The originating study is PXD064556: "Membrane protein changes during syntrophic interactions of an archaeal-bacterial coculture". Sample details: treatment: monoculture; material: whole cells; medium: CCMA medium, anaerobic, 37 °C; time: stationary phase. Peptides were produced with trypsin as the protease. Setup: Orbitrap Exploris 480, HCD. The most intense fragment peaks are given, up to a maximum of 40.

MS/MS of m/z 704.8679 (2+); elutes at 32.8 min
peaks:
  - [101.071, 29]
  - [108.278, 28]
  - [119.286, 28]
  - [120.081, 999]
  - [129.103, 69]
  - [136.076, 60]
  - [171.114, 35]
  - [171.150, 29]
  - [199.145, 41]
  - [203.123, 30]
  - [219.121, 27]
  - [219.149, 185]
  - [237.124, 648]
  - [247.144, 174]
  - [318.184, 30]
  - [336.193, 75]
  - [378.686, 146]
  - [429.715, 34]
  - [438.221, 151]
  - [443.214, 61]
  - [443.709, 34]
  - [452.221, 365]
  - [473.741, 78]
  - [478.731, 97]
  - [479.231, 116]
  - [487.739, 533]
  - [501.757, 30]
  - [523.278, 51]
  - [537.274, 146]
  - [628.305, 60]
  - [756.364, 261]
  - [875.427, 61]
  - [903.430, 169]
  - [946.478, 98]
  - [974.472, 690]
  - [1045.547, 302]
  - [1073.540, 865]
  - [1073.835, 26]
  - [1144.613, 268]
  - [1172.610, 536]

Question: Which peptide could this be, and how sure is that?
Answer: VRGEGEQFAVVFA
Estimated confidence: 99%

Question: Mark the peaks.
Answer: 101.071 Q immonium, 120.081 F immonium, 171.114 internal-AV, 171.150 internal-VV-CO, 199.145 internal-VV, 219.149 internal-VF-CO, 237.124 y2, 247.144 internal-VF, 318.184 y3-H2O, 336.193 y3, 378.686 b7++, 443.214 b8-H2O++, 443.709 b8-NH3++, 452.221 b8++, 478.731 b9-H2O++, 479.231 b9-NH3++, 487.739 b9++, 537.274 b10++, 628.305 b6, 756.364 b7, 903.430 b8, 946.478 a9, 974.472 b9, 1045.547 a10, 1073.540 b10, 1144.613 a11, 1172.610 b11

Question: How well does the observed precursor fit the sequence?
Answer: The expected m/z is 704.8646, making the error +4.7 ppm.